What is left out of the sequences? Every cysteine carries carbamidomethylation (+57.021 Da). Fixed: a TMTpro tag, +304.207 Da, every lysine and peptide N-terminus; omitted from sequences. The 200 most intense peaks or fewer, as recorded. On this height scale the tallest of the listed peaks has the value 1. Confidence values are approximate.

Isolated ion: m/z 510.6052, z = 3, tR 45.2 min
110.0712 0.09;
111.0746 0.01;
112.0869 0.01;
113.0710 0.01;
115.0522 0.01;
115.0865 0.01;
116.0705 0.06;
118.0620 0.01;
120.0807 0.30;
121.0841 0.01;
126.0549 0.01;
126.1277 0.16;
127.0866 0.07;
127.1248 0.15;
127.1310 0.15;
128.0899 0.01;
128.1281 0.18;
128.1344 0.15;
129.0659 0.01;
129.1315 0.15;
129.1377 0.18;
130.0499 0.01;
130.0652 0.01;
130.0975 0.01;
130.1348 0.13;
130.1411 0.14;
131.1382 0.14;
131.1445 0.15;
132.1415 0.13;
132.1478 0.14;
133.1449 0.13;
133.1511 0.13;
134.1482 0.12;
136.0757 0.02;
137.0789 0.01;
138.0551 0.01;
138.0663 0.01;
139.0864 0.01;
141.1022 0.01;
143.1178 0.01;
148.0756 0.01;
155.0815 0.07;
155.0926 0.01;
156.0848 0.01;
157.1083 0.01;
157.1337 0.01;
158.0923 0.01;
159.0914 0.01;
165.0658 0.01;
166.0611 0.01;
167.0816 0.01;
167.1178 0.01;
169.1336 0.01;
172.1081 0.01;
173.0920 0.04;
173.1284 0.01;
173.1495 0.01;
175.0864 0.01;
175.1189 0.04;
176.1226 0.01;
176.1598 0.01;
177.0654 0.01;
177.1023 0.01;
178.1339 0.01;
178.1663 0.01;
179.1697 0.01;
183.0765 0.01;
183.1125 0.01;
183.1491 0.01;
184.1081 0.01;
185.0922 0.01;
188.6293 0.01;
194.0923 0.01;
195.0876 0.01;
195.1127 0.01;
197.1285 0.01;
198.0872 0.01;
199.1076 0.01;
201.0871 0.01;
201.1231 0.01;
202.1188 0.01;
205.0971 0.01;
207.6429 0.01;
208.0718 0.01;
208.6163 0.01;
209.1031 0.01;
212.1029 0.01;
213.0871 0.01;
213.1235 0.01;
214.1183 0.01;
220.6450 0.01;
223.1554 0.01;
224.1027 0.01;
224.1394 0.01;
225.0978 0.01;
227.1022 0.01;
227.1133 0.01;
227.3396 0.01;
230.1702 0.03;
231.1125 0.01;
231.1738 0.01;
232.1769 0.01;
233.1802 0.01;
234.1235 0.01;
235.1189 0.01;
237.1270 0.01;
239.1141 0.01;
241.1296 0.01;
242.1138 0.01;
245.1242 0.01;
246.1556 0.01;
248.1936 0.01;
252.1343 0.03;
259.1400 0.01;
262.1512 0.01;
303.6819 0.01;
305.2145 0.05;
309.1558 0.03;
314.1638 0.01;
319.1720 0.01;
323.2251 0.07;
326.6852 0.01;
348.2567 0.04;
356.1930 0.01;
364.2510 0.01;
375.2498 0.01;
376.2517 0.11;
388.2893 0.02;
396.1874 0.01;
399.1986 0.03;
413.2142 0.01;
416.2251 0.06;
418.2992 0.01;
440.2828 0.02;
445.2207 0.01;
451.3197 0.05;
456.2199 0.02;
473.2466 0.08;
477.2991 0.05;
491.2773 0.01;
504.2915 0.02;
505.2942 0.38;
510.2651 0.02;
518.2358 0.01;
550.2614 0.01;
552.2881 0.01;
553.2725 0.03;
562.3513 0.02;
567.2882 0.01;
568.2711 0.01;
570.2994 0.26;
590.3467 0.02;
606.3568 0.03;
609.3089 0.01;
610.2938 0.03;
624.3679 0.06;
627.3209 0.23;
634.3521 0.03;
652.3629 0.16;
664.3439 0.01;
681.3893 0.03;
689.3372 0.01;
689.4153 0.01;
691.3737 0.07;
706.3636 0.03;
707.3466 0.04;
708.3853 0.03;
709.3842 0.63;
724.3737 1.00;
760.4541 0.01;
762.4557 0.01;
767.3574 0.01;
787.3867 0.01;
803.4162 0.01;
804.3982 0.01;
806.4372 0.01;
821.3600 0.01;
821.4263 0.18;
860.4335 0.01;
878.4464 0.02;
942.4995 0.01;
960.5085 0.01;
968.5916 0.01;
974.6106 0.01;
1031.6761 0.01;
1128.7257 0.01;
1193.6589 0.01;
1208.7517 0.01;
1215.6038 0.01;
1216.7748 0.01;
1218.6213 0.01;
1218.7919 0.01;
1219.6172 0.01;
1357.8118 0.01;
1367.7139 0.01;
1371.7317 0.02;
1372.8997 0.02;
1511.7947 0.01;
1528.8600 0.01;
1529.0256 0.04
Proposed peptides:
- AEFGPPGPGPGSR	99%
Modified residues: only the fixed ones
Formula: C62[13C]7H105N17[15N]2O20
Monoisotopic mass: 1528.7959 Da
Intensity explained: 87%
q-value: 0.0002
Protein: Aminopeptidase B (Rnpep, O09175)
Location: 45-57
Organism: Rattus norvegicus
Ion assignments: 724.3737 is y8 | 709.3842 is b4 | 505.2942 is b2 | 120.0807 is F immonium | 570.2994 is y6 | 627.3209 is y7 | 128.1281 is reporter ion | 129.1377 is reporter ion | 821.4263 is y9 | 652.3629 is b3 | 126.1277 is reporter ion | 127.1310 is reporter ion | 127.1248 is reporter ion | 131.1445 is reporter ion | 128.1344 is reporter ion | 129.1315 is reporter ion | 132.1478 is reporter ion | 130.1411 is reporter ion | 131.1382 is reporter ion | 132.1415 is reporter ion | 133.1449 is reporter ion | 130.1348 is reporter ion | 133.1511 is reporter ion | 134.1482 is reporter ion | 376.2517 is b1 | 473.2466 is y5 | 691.3737 is b4-H2O | 155.0815 is internal GP | 127.0866 is internal GP-CO | 416.2251 is y4 | 624.3679 is a3 | 305.2145 is intact tag | 477.2991 is a2 | 175.1189 is y1 | 348.2567 is a1 | 707.3466 is y8-NH3 | 553.2725 is y6-NH3 | 252.1343 is internal GPP | 610.2938 is y7-NH3 | 399.1986 is y4-NH3 | 634.3521 is b3-H2O | 309.1558 is internal GPPG | 681.3893 is a4 | 706.3636 is y8-H2O | 456.2199 is y5-NH3 | 878.4464 is y10 | 121.0841 is F immonium 13C | 212.1029 is internal GPG | 208.6163 is y4²⁺ | 195.1127 is internal PP | 158.0923 is y1-NH3 | 960.5085 is b7 | 112.0869 is R-NH3 immonium | 609.3089 is y7-H2O | 942.4995 is b7-H2O | 396.1874 is internal PGPGS | 552.2881 is y6-H2O | 242.1138 is internal PGS | 314.1638 is y7²⁺ | 319.1720 is y3 | 262.1512 is y2 | 167.1178 is internal PP-CO | 806.4372 is b5 | 803.4162 is y9-H2O | 804.3982 is y9-NH3 | 205.0971 is internal FG | 177.1023 is internal FG-CO | 156.0848 is internal GP 13C | 237.1270 is y5²⁺ | 128.0899 is internal GP-CO 13C | 245.1242 is y2-NH3 | 157.1083 is y1-H2O | 224.1027 is internal PGS-H2O | 176.1226 is y1 13C | 860.4335 is y10-H2O

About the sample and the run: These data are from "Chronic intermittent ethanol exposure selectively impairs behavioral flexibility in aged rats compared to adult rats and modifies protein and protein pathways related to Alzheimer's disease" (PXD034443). The biological material was derived from Rattus norvegicus. Recorded for this sample: material: hippocampus; time: young adult (8 weeks old at start); tmt mix: ethanol gavage and water gavage rats; fraction: 21. The sample was digested using trypsin. The instrument in this experiment was Q Exactive HF.